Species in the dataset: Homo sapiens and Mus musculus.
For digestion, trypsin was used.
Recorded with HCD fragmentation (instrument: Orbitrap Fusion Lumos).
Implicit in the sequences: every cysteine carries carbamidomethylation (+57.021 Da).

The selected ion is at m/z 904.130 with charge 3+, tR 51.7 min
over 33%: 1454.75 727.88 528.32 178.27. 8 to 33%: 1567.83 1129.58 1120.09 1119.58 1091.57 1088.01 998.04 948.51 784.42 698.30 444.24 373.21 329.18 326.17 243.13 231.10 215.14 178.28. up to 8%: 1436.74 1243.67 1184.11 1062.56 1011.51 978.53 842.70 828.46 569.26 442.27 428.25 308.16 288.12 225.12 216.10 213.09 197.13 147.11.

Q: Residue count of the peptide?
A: Length: 25 residues.

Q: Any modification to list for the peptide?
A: No modification to report.

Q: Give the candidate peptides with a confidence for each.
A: ELTEGGEVTNLIPDIATELRDAPEK
Match probability: 99%

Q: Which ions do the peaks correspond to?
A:
y1: 147.11
PD internal: 213.09
a2: 215.14
TN internal: 216.10
b2-H2O: 225.12
TE internal: 231.10
b2: 243.13
TEG internal: 288.12
b3-H2O: 326.17
TNL internal: 329.18
y3: 373.21
VTNL internal: 428.25
TNLI internal: 442.27
y4: 444.24
b6-H2O: 569.26
b7-H2O: 698.30
y13²⁺: 727.88
y14²⁺: 784.42
y7: 828.46
y17²⁺: 948.51
y18²⁺: 998.04
y19²⁺: 1062.56
y21²⁺: 1119.58
y21²⁺ isotope: 1120.09
y10: 1129.58
y22²⁺: 1184.11
y13-H2O: 1436.74
y13: 1454.75
y14: 1567.83

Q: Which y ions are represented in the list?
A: y1, y3, y4, y7, y10, y13, y14, y17, y18, y19, y21 and y22.

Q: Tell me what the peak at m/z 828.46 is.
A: m/z 828.46 is due to y7, that is, the last 7 residues (LRDAPEK), charge 1+.

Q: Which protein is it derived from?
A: DNA helicase MCM8 (MCM8, Q9UJA3, Homo sapiens), residues 127 to 151.

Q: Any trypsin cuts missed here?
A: 1, namely after R20.